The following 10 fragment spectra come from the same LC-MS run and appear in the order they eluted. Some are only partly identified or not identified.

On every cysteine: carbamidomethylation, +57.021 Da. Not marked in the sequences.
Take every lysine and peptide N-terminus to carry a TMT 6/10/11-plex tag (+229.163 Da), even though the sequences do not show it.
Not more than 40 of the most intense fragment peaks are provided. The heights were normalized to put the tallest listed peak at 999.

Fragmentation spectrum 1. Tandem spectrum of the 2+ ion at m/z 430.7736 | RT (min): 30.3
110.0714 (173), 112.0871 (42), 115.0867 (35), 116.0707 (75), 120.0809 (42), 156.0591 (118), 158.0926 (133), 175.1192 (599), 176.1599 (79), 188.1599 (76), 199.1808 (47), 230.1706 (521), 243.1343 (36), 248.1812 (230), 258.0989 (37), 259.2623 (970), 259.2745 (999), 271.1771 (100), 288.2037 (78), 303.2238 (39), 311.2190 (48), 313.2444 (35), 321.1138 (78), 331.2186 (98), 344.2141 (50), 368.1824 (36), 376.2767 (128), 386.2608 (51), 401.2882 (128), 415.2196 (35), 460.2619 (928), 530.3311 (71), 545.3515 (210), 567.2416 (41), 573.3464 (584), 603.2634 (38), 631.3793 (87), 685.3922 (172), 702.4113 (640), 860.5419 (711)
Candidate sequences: unknown

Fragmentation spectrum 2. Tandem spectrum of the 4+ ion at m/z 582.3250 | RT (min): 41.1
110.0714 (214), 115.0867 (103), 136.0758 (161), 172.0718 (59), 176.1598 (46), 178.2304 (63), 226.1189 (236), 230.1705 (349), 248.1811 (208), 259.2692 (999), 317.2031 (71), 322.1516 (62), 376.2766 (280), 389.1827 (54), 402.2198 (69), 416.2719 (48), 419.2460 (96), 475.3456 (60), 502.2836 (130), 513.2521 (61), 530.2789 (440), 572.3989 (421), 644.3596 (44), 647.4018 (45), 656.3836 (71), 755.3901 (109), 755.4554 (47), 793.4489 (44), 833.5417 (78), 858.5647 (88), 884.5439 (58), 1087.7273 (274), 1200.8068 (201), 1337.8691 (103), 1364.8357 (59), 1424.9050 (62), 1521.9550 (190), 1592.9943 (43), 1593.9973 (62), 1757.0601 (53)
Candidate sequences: no reliable match

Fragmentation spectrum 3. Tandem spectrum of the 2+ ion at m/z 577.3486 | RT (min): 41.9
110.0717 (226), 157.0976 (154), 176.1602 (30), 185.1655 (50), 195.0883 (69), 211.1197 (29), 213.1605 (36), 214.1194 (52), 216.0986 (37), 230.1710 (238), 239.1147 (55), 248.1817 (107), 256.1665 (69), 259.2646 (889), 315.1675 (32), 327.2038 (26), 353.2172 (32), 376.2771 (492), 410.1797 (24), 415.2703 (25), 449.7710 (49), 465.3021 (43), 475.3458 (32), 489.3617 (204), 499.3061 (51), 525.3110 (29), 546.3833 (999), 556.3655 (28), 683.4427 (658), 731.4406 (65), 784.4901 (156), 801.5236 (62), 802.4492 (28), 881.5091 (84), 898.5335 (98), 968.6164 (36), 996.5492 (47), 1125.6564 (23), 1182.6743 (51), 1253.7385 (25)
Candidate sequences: no confident match

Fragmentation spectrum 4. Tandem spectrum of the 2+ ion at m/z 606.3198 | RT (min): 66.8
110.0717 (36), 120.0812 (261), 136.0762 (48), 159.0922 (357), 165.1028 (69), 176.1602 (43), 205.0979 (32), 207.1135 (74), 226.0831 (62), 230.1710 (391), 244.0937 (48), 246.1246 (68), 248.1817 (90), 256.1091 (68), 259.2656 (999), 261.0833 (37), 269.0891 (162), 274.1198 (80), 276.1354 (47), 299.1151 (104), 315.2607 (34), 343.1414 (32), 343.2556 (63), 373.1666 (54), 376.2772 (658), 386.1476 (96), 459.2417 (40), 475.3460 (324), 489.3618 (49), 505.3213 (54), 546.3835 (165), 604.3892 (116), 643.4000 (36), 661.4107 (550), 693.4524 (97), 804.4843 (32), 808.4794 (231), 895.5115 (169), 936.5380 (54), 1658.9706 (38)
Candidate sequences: unidentified

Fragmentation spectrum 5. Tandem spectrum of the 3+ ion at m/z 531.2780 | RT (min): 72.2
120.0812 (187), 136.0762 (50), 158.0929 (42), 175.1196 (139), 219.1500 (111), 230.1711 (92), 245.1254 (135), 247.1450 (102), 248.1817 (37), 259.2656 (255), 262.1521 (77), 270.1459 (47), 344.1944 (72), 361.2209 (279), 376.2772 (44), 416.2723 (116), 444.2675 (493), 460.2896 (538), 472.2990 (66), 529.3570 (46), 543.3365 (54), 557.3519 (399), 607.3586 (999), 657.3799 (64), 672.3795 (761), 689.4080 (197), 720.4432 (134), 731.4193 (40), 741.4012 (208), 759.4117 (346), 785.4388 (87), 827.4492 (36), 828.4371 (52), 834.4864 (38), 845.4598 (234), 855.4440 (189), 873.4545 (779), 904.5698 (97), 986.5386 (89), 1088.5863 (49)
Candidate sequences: none found

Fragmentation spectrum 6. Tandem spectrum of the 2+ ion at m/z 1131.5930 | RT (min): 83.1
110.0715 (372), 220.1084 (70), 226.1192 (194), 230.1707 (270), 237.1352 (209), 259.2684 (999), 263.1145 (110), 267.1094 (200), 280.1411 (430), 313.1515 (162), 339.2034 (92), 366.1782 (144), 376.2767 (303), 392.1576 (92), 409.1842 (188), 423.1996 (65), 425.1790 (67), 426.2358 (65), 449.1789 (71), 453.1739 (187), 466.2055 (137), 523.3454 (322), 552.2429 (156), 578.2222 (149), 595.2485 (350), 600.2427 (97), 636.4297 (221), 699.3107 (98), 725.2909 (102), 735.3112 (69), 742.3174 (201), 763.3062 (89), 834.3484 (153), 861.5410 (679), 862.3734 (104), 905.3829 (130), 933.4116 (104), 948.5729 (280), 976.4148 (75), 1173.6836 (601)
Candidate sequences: no reliable match

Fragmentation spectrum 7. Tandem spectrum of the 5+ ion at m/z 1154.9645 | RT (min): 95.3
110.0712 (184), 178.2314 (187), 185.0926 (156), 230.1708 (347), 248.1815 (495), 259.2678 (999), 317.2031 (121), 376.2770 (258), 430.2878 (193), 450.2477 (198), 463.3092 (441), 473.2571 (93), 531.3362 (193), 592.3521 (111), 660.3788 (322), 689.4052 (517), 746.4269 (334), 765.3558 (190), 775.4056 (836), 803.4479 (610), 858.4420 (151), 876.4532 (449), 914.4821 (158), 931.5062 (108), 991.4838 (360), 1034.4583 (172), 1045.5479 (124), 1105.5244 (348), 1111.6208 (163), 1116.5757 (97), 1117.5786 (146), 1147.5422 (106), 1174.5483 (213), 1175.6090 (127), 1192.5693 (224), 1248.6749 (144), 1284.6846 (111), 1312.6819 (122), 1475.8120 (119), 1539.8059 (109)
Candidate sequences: none found

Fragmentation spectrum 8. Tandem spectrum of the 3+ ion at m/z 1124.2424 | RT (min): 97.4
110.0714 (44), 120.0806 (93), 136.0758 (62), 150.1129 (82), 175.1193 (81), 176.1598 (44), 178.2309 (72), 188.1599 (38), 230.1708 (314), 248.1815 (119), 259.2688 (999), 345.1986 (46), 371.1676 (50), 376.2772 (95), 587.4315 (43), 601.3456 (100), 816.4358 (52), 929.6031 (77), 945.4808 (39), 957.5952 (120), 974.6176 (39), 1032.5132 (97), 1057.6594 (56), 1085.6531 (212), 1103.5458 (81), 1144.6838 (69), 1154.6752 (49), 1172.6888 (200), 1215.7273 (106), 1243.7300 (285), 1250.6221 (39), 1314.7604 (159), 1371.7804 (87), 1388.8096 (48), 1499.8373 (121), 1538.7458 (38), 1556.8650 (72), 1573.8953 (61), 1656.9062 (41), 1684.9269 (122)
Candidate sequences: not identified

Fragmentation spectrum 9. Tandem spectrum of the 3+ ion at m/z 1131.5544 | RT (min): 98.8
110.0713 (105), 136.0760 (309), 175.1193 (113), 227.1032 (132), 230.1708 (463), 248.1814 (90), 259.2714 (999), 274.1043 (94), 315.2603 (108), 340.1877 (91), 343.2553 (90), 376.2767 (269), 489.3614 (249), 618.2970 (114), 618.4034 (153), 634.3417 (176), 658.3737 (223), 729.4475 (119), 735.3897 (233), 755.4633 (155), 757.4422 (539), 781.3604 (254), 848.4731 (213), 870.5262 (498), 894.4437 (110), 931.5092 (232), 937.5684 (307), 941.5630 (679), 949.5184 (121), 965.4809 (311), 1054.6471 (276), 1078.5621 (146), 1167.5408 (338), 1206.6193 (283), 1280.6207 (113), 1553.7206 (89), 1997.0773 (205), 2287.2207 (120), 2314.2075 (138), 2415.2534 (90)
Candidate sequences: no peptide assigned

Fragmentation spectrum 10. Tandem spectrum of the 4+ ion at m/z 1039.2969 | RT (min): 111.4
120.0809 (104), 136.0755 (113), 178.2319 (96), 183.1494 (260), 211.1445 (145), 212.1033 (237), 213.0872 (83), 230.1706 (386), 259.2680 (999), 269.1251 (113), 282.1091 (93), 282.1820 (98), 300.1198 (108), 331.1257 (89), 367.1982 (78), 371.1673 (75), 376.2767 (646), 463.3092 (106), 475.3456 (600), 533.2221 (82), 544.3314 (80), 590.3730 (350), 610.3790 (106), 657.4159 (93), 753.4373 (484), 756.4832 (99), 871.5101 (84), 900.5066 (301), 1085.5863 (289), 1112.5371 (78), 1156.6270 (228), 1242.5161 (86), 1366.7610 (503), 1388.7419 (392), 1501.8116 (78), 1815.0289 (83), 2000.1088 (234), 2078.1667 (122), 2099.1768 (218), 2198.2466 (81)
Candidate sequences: no reliable match

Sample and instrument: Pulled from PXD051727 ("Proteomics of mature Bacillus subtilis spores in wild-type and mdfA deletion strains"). Organism: Bacillus subtilis PY79. Sample conditions: strain: PY79; material: mature spores; extract: high pH reversed-phase peptide fraction; fraction: 4. Proteolytic enzyme: trypsin. Recorded on Orbitrap Fusion.